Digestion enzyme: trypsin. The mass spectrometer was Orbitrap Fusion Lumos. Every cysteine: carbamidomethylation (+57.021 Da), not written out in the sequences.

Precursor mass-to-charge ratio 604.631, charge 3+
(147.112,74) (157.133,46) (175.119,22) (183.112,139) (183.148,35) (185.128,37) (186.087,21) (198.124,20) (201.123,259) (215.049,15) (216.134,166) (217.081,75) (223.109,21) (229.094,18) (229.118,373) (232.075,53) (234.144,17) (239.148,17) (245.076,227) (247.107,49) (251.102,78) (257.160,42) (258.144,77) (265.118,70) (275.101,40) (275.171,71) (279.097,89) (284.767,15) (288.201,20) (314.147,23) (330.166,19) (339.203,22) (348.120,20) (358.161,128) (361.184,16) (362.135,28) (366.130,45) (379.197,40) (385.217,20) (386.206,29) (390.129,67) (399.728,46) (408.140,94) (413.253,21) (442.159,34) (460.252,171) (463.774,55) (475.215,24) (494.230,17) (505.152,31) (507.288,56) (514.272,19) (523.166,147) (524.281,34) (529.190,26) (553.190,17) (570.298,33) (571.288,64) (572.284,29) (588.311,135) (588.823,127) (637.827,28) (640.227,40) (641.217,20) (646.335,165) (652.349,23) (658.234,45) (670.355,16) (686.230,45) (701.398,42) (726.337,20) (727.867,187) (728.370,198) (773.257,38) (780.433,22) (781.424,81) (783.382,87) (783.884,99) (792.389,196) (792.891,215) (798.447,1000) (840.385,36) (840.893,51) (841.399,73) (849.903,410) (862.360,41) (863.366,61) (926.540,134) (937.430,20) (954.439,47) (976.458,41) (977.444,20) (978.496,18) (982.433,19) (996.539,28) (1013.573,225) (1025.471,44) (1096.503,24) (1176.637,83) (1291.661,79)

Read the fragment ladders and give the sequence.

The precursor at m/z 604.631, charge 3+, has a neutral mass of 1810.871 Da.

Starting from water plus a proton (19.018), the y series reads from the C-terminus:
y1 147.112: +128.094 = K
y2 275.171: +128.059 = Q
y4 460.252: +185.081 = tentatively A + N, or G + Q, order unknown
y5 588.311: +128.059 = Q
y6 701.398: +113.087 = L/I
y7 798.447: +97.049 = P
y8 926.540: +128.093 = K
y9 1013.573: +87.033 = S
y10 1176.637: +163.064 = Y
y11 1291.661: +115.024 = D
How far from the last y ion to MH+? 520.22 = an unread stretch

The b ladder begins at 1.007 (a proton) and is read from the N-terminus:
b2 229.118: +228.111 = tentatively D + L/I, or E + V, or M + P, order unknown
b3 358.161: +129.043 = E

b 358.161 plus y 1291.661 differs from the neutral mass plus two protons by 163.06 = Y

These steps get as far as (228.111 Da)EYDYSKPLQ(185.081 Da)QK, leaving the gaps open. Any L could be I.

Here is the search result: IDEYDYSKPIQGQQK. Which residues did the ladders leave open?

Gap 228.111 -> ID (228.111)
Gap 185.081 -> GQ (185.080)
Total: 1810.874 Da calculated, 1810.871 Da from the precursor.

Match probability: 0.99
Explained peaks:
147.112 → y1
186.087 → internal-QG
198.124 → internal-SK-H2O
201.123 → a2
216.134 → internal-SK
217.081 → internal-DE-CO
223.109 → internal-YS-CO
229.118 → b2
245.076 → internal-DE
251.102 → internal-YS
257.160 → y2-H2O
258.144 → y2-NH3
275.171 → y2
279.097 → internal-YD
314.147 → internal-QGQ
330.166 → a3
339.203 → internal-PIQ
348.120 → internal-DYS-H2O
358.161 → b3
361.184 → internal-YSK-H2O
366.130 → internal-DYS
379.197 → internal-YSK
385.217 → y3-H2O
386.206 → y3-NH3
390.129 → internal-DEY-H2O
399.728 → y7(2+)
408.140 → internal-DEY
442.159 → internal-YDY
460.252 → y4
463.774 → y8(2+)
507.288 → y9(2+)
523.166 → internal-DEYD
524.281 → internal-PIQGQ
529.190 → internal-YDYS
571.288 → y5-NH3
588.311 → y5
588.823 → y10(2+)
637.827 → y11-NH3(2+)
646.335 → y11(2+)
701.398 → y6
727.867 → y12(2+)
728.370 → y12(2+) 13C
781.424 → y7-NH3
783.382 → y13-H2O(2+)
783.884 → y13-H2O(2+) 13C
792.389 → y13(2+)
792.891 → y13(2+) 13C
798.447 → y7
840.893 → y14-H2O(2+)
841.399 → y14-H2O(2+) 13C
849.903 → y14(2+)
926.540 → y8
996.539 → y9-NH3
1013.573 → y9
1176.637 → y10
1291.661 → y11